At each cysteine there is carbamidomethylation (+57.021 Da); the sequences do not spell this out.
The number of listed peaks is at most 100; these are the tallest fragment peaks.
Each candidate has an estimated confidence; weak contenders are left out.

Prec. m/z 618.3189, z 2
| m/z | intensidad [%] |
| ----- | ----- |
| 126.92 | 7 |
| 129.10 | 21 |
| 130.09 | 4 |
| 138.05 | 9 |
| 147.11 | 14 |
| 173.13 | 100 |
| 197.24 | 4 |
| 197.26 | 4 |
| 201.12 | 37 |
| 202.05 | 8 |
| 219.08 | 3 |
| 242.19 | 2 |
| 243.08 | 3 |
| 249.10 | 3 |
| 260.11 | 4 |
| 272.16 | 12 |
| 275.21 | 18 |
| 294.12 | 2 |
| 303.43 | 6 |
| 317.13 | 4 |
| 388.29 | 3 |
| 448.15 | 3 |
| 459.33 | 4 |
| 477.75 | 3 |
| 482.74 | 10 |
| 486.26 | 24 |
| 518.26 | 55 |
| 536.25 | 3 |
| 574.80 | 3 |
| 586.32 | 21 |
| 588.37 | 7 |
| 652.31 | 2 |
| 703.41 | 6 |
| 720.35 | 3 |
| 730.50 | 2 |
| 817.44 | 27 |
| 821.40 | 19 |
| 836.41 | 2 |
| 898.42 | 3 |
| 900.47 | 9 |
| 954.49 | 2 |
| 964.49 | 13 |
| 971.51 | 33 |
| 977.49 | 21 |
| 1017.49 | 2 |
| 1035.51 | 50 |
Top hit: SIAM[Oxidation]NDEAIKK (almost certain)
Mods: oxidation on M4 | Chemical formula: C51H90N14O19S | Calculated mass: 1234.6227 Da | Matched intensity: 80% | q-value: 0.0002 | Observed mass: 1234.623 Da | Stretches of unproven order: none
Annotated peaks:
129.10,y_1-H2O
130.09,y_1-NH3
147.11,y_1
173.13,a_2
201.12,b_2
219.08,int. AM[Oxidation]
242.19,int. IK
272.16,b_3
275.21,y_2
388.29,y_3
448.15,int. AM[Oxidation]ND
459.33,y_4
482.74,y_8++
486.26,y_9-CH4SO++
518.26,y_9++
536.25,b_10-H2O++
574.80,y_10++
586.32,p-CH4SO++
588.37,y_5
703.41,y_6
817.44,y_7
964.49,y_8
971.51,y_9-CH4SO
1017.49,y_9-H2O
1035.51,y_9

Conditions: Cleavage enzyme: trypsin. Fragmentation technique: HCD.